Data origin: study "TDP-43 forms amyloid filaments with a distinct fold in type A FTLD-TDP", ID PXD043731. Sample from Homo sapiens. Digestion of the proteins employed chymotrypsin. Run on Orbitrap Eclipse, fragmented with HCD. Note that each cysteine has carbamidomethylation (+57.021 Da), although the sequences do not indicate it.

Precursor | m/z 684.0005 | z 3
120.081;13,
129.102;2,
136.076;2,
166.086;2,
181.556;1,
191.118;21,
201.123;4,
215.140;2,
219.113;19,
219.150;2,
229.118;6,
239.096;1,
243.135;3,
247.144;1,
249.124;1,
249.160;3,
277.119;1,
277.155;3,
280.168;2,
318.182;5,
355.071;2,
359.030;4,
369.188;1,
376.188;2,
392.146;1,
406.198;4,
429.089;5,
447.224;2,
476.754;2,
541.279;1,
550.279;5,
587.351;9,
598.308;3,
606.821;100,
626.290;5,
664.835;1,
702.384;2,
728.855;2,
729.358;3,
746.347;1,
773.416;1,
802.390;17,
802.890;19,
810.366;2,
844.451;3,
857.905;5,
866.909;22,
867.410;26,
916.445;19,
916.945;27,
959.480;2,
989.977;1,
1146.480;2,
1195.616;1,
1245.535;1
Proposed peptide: AFVEFEDPRDAADAVREL (firm)
Mods: none
Chemical formula: C90H136N24O31
Precursor mass error: -0.3 ppm
Bond coverage: 11 of 17
From protein: Serine/arginine-rich splicing factor 3 (SRSF3, P84103)
Protein positions: 49-66
Order not fixed by the main ion series: E6-D7, P8-R9, A14-L18
Peak labels:
- 587.351: y5
- 702.384: y6
- 773.416: y7
- 844.451: y8
- 959.480: y9
- 606.821: y11²⁺
- 728.855: y13²⁺
- 802.390: y14²⁺
- 866.909: y15²⁺
- 916.445: y16²⁺
- 989.977: y17²⁺
- 219.113: b2
- 318.182: b3
- 447.224: b4
- 243.135: y2-H2O
- 1195.616: y11-NH3
- 598.308: y11-NH3²⁺
- 857.905: y15-H2O²⁺
- 191.118: a2
- 201.123: int. VE-CO
- 219.150: int. FV-CO
- 229.118: int. VE
- 247.144: int. FV
- 249.124: int. EF-CO
- 277.119: int. EF
- 369.188: int. DPR
- 376.188: int. FVE
- 392.146: int. FED
- 626.290: int. PRDAAD
- 120.081: immonium F
- 729.358: y13²⁺ M+1
- 802.890: y14²⁺ M+1
- 867.410: y15²⁺ M+1
- 916.945: y16²⁺ M+1